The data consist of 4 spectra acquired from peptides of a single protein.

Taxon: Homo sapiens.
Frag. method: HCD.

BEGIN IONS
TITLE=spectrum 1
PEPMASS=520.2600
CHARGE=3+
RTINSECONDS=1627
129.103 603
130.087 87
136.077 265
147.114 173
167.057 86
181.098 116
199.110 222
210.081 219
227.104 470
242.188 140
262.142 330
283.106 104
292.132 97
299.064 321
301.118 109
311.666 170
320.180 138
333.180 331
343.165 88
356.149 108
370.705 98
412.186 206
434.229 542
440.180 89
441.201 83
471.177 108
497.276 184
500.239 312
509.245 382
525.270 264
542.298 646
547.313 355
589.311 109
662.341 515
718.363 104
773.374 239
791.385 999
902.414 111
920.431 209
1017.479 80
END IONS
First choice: LKEGNPEEDLTADK (confidence 0.90)
Explained peaks:
| m/z | ion |
|---|---|
| 791.385 | y7 |
| 542.298 | b5 |
| 129.103 | y1-H2O |
| 434.229 | y4 |
| 662.341 | y6 |
| 227.104 | PE internal |
| 509.245 | y9^2 |
| 547.313 | y5 |
| 333.180 | y3 |
| 262.142 | y2 |
| 500.239 | y9-H2O^2 |
| 525.270 | b5-NH3 |
| 773.374 | y7-H2O |
| 199.110 | PE-CO internal |
| 920.431 | y8 |
| 147.114 | y1 |
| 311.666 | b6-NH3^2 |
| 242.188 | b2 |
| 320.180 | b6^2 |
| 902.414 | y8-H2O |
| 301.118 | EGN internal |
| 356.149 | PEE internal |
| 471.177 | PEED internal |
| 283.106 | EGN-H2O internal |
| 130.087 | y1-NH3 |
| 1017.479 | y9 |

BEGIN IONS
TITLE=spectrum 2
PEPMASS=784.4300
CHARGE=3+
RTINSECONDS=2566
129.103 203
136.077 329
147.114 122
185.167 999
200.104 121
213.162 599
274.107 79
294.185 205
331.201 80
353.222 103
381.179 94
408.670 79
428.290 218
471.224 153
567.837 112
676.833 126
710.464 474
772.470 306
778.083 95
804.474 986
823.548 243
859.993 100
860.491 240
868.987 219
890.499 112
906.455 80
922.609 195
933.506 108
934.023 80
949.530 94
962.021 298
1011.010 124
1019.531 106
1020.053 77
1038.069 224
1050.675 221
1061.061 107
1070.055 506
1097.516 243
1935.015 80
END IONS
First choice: IVTDGEEPAEM[+15.9949]IQVLGPKPALK (confidence 0.99)
Explained peaks:
| m/z | ion |
|---|---|
| 185.167 | a2 |
| 804.474 | y15^2 |
| 213.162 | b2 |
| 1070.055 | y20^2 |
| 710.464 | y7 |
| 772.470 | y15-CH4SO^2 |
| 962.021 | y18^2 |
| 823.548 | y8 |
| 860.491 | y16-NH3^2 |
| 1050.675 | y10 |
| 868.987 | y16^2 |
| 428.290 | y4 |
| 129.103 | y1-H2O |
| 922.609 | y9 |
| 1011.010 | b19^2 |
| 147.114 | y1 |
| 933.506 | y17^2 |
| 1061.061 | y20-H2O^2 |
| 1019.531 | y19^2 |
| 859.993 | y16-H2O^2 |
| 274.107 | TDG internal |

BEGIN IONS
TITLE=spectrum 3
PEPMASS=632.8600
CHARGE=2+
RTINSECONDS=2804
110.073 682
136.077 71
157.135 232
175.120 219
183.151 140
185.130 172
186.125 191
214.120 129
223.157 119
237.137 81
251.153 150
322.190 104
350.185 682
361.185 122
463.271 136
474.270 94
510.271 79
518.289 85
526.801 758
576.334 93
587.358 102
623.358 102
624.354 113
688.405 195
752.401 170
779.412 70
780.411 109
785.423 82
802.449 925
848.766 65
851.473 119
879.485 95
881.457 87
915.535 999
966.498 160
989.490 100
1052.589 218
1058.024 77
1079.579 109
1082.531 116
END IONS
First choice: [+42.0106]-AVHLNTLLGER (confidence 0.99)
Explained peaks:
| m/z | ion |
|---|---|
| 915.535 | y8 |
| 802.449 | y7 |
| 526.801 | y9^2 |
| 110.073 | imm(H) |
| 350.185 | b3 |
| 175.120 | y1 |
| 1052.589 | y9 |
| 688.405 | y6 |
| 185.130 | a2 |
| 251.153 | HL internal |
| 463.271 | b4 |
| 361.185 | y3 |
| 223.157 | HL-CO internal |
| 322.190 | a3 |
| 587.358 | y5 |
| 474.270 | y4 |
| 576.334 | y10^2 |
| 518.289 | y9-NH3^2 |
| 785.423 | y7-NH3 |
| 237.137 | VH internal |

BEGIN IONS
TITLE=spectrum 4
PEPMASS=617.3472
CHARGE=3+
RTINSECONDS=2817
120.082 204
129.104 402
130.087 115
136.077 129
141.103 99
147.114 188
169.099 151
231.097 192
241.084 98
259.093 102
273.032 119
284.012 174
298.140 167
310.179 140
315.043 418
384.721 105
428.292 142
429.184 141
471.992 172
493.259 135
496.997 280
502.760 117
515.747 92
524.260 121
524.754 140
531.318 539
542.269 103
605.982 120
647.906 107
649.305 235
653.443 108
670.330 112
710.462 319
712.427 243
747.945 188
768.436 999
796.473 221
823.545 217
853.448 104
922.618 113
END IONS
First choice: EEPAEMIQVLGPKPALK (confidence 0.99)
Explained peaks:
| m/z | ion |
|---|---|
| 531.318 | y15^3 |
| 129.104 | y1-H2O |
| 710.462 | y7 |
| 712.427 | y13^2 |
| 796.473 | y15^2 |
| 823.545 | y8 |
| 231.097 | a2 |
| 147.114 | y1 |
| 747.945 | y14^2 |
| 298.140 | EPA internal |
| 428.292 | y4 |
| 429.184 | PAEM internal |
| 130.087 | y1-NH3 |
| 922.618 | y9 |
| 670.330 | PAEMIQ internal |
| 653.443 | y6 |
| 647.906 | y12^2 |
| 542.269 | PAEMI internal |
| 259.093 | b2 |
| 241.084 | b2-H2O |

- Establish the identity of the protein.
  Macrophage-capping protein (CAPG, P40121).

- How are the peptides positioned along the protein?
  AVHLNTLLGER (81-91), IVTDGEEPAEMIQVLGPKPALK (210-231), EEPAEMIQVLGPKPALK (215-231), LKEGNPEEDLTADK (230-243).

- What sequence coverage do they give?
  13% of the sequence (45 out of 348 residues).